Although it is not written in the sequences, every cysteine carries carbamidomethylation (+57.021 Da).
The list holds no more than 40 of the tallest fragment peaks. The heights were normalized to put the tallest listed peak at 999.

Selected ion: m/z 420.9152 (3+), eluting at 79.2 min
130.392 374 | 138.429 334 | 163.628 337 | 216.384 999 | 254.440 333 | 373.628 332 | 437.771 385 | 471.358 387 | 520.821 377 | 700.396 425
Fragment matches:
700.396 y6
ID: LPPGPVILSPDR
Confidence: about even, 60%
Runners-up: other - about even, 40%
Precursor neutral mass: 1259.724 Da

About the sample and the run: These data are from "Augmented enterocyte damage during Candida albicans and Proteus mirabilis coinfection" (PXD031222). The study's record names Candida albicans and Proteus mirabilis HI4320. Sample details: strain: HI4320; medium: KBM cell culture medium; treatment: none (unconditioned medium); time: 5 h. enzyme=trypsin. MS/MS acquired on Q Exactive HF.